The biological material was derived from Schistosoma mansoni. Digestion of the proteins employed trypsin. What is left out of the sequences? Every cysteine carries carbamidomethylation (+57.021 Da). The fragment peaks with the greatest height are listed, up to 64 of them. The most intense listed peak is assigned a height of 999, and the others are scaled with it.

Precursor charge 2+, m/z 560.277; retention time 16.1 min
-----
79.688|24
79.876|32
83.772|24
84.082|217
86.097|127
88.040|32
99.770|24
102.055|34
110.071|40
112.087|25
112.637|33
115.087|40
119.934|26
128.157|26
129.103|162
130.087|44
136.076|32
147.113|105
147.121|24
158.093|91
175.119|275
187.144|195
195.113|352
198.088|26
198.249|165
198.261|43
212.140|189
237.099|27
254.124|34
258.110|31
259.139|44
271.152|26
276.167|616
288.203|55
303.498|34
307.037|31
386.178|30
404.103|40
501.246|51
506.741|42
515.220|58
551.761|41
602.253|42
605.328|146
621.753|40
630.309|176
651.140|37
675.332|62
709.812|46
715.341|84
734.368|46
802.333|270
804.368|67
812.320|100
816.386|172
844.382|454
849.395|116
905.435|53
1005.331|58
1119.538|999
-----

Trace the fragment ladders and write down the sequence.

The precursor sits at m/z 560.277 with charge 2+, so the neutral mass is 1118.539 Da.

The y ladder begins at 19.018 (water plus a proton) and is read from the C-terminus:
y1 175.119: +156.101 = R
y2 276.167: +101.048 = T
y ion 605.328: +329.161 = an unresolved gap
y ion 734.368: +129.040 = E
y ion 849.395: +115.027 = D
Mass difference, last y ion to MH+: 270.15 = maybe N + R; order not shown

Beginning at a proton (1.007), read the b ions from the N-terminus:
b2 271.152: +270.145 = maybe N + R; order not shown
b3 386.178: +115.026 = D
b4 515.220: +129.042 = E
b5 602.253: +87.033 = S
b6 715.341: +113.088 = L/I
b7 844.382: +129.041 = E
The gap from the last b ion to the whole peptide (MH+, less water) is 257.15, which corresponds to maybe E + K, or R + T; order not shown

Putting the steps together: [270.145]DESLETR. This is not a full sequence. Mass does not tell L from I, so L stands for either.

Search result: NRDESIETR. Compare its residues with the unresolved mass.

NR weighs 270.144, for the gap of 270.145.
Peptide mass: 1118.532 Da (calculated).

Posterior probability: 90%
Explained peaks: 86.10: Imm-L/I | 88.04: Imm-D | 102.06: Imm-E | 112.09: Imm-R-NH3 | 158.09: y1-NH3 | 175.12: y1 | 254.12: b2-NH3 | 258.11: b4++ | 259.14: y2-NH3 | 271.15: b2 | 276.17: y2 | 386.18: b3 | 515.22: b4 | 551.76: p-NH3++ | 602.25: b5 | 605.33: y5 | 715.34: b6 | 734.37: y6 | 816.39: a7 | 844.38: b7 | 849.40: y7 | 1119.54: p